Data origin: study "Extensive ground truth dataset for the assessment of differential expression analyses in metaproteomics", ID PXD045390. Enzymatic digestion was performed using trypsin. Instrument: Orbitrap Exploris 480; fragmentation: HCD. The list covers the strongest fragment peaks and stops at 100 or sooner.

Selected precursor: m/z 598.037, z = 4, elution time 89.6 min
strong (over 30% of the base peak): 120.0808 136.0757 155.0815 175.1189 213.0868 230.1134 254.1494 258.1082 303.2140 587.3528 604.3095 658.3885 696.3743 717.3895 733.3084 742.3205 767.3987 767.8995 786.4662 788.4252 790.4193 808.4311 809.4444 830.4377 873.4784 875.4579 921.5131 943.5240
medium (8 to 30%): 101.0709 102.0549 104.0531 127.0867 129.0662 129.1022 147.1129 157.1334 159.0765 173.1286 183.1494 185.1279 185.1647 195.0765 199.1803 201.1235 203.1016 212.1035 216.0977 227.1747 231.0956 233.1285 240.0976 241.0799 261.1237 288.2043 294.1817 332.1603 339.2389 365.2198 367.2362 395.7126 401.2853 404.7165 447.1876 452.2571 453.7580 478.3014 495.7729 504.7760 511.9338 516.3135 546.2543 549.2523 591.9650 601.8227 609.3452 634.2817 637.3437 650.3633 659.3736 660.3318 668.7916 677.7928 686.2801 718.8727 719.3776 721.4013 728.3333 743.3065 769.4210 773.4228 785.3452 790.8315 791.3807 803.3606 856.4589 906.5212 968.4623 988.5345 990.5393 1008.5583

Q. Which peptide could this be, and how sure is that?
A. TEAEIERHADDSEPLSMLAFK
Chance of being right: 0.99

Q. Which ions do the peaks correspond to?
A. y1 +K (147.1129) | y2 +F (294.1817) | y3 +A (365.2198) | y4 +L (478.3014) | y5 +M (609.3452) | y6 +S (696.3743) | y7 +L (809.4444) | y8 +P (906.5212) | y8 2+ (453.7580) | b2 +TE (231.0956) | b11 2+ (634.2817) | b12 2+ +S (677.7928) | b13 2+ +E (742.3205) | b14 2+ +P (790.8315) | y1-H2O (129.1022) | b2-H2O (213.0868) | b12-H2O 2+ (668.7916) | b13-H2O 2+ (733.3084) | a2 (203.1016) | imm E (102.0549) | imm M (104.0531) | imm F (120.0808)
Probable co-eluting peptide: RPIAPDASLSQAADILR (3+, m/z 598.67): y1 (175.1189) | y2 (288.2043) | y3 (401.2853) | y4 (516.3135) | y5 (587.3528) | b6 (650.3633) | y6 (658.3885) | b7 (721.4013) | b8 (808.4311) | y8 (873.4784) | b9 (921.5131)